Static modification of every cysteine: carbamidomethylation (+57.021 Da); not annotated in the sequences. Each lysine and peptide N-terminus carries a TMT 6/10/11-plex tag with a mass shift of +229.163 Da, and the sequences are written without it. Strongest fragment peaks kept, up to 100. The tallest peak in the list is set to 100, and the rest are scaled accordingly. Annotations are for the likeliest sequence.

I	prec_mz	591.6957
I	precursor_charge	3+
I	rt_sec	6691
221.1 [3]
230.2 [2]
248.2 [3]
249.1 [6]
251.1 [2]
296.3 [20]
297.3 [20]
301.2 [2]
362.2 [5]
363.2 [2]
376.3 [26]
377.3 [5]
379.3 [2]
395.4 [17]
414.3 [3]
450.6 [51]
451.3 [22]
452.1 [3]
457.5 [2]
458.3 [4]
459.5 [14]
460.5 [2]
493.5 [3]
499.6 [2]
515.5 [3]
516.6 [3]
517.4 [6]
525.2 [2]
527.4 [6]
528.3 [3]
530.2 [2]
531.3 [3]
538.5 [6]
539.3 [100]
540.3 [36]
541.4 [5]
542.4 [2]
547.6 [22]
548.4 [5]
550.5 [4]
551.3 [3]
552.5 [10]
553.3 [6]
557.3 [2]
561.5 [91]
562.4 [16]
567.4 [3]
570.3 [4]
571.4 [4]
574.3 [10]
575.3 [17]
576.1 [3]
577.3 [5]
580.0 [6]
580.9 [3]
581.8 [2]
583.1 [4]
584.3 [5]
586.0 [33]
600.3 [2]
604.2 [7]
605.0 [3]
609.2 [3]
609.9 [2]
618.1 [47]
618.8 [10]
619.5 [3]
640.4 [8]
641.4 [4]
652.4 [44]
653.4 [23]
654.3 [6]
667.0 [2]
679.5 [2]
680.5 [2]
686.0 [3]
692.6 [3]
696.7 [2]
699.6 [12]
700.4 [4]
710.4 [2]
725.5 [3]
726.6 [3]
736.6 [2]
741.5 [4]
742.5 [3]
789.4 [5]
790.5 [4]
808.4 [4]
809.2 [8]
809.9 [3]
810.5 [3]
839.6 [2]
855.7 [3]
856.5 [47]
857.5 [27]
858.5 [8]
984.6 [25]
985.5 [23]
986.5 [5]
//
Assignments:
376.3 → y1 +K
539.3 → y2 +Y
652.4 → y3 +L
789.4 → y4 +H
395.4 → y4^2+
459.5 → y5^2+ +Q
301.2 → b1 +A
414.3 → b2 +L
527.4 → b3 +L
640.4 → b4 +L
741.5 → b5 +T
856.5 → b6 +D
984.6 → b7 +Q
561.5 → b8^2+ +H
618.1 → b9^2+ +L
699.6 → b10^2+ +Y
552.5 → b8-H2O^2+
586.0 → precursor-H2O^3+
377.3 → y1 13C
540.3 → y2 13C
641.4 → b4 13C
653.4 → y3 13C
857.5 → b6 13C
Interpretation: ALLLTDQHLYK
Reliability: 0.99
Also possible: none
Modifications: only the fixed ones
Chemical formula: C77[13C]8H139N17[15N]2O21
Calculated monoisotopic mass: 1772.0602 Da
Mass error: +2.9 ppm
Intensity explained: 57%
Bonds covered: 10 of 10
From protein: Unconventional myosin-Ig (MYO1G, B0I1T2)
Residues whose order the peaks leave open: none

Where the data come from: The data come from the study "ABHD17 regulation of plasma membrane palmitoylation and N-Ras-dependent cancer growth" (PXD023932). The sample was sourced from Homo sapiens. Sample details: strain: OCI-AML3; material: cells. enzyme=trypsin. Fragmentation used: CID. The fragment scans are low resolution (about ±0.5 m/z).